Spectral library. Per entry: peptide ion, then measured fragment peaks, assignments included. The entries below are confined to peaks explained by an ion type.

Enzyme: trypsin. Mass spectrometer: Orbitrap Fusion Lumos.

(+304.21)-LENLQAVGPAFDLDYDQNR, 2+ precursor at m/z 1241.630
    695.312[1000] "y5"
    417.219[828] "y3"
    973.559[757] "b6"
    1410.620[627] "y12"
    923.420[609] "y7"
    902.526[608] "b5"
    1072.630[586] "b7"
    418.300[418] "b1"
    661.387[328] "b3"
    1691.768[295] "y15-NH3"
    774.463[270] "b4"
    1129.652[244] "b8"
Estimated confidence: firm, 99%

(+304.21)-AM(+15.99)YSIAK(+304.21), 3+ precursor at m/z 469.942
    522.357[1000] "y2"
    376.251[800] "b1"
    523.287[734] "b2"
    451.320[674] "y1"
    136.076[470] "immonium Y"
    686.350[244] "b3"
    755.368[212] "b4-H2O"
    635.440[176] "y3"
    459.288[155] "b2-CH4SO"
    305.216[155] "cleaved tag"
    773.377[137] "b4"
    658.359[84] "a3"
Estimated confidence: firm, 99%

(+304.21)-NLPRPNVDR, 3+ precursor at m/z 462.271
    419.257[1000] "b1"
    175.119[646] "y1"
    600.310[604] "y5"
    836.436[571] "y7-NH3"
    532.341[284] "b2"
    605.844[260] "b8²⁺"
    498.799[209] "b6²⁺"
    305.214[208] "cleaved tag"
    504.345[100] "a2"
    391.262[93] "a1"
    949.522[88] "y8-NH3"
Estimated confidence: firm, 98%

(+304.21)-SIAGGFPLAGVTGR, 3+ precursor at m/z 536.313
    690.409[1000] "b5"
    560.313[805] "y6"
    770.450[630] "y8"
    120.080[542] "immonium F"
    489.277[425] "y5"
    837.477[396] "b6"
    673.397[348] "y7"
    505.329[271] "b2"
    183.149[266] "internal-PL-CO"
    809.482[258] "a6"
    633.388[177] "b4"
    392.245[152] "b1"
    576.366[145] "b3"
    211.144[123] "internal-PL"
    385.728[112] "y8²⁺"
    316.160[80] "y3-NH3"
    662.414[67] "a5"
    333.187[64] "y3"
    432.256[64] "y4"
    282.181[58] "internal-PLA"
    477.334[52] "a2"
    487.318[49] "b2-H2O"
    339.203[48] "internal-PLAG"
    305.214[34] "cleaved tag"
    753.424[28] "y8-NH3"
    543.289[23] "y6-NH3"
    232.140[18] "y2"
    215.114[17] "y2-NH3"
    472.251[16] "y5-NH3"
    258.145[15] "internal-GVT"
    548.371[14] "a3"
    752.438[13] "y8-H2O"
Estimated confidence: firm, 99%

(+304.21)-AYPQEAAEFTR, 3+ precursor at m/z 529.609
    539.314[1000] "b2"
    376.251[510] "b1"
    694.351[290] "y6"
    823.394[236] "y7"
    623.314[226] "y5"
    226.118[142] "internal-PQ"
    511.320[142] "a2"
    934.425[131] "y8-NH3"
    423.235[127] "y3"
    552.277[109] "y4"
    136.076[77] "immonium Y"
    355.161[75] "internal-PQE"
    348.256[69] "a1"
    764.427[69] "b4"
    175.119[61] "y1"
    951.449[55] "y8"
    305.214[44] "cleaved tag"
    406.208[42] "y3-NH3"
    805.383[38] "y7-H2O"
    259.139[37] "y2-NH3"
    516.243[33] "y9-NH3²⁺"
    201.087[29] "internal-EA"
    272.124[26] "internal-EAA"
    276.167[24] "y2"
    534.267[22] "y4-H2O"
    249.123[21] "internal-FT"
    736.431[16] "a4"
    258.108[15] "internal-QE"
    467.224[13] "y8-H2O²⁺"
Estimated confidence: firm, 99%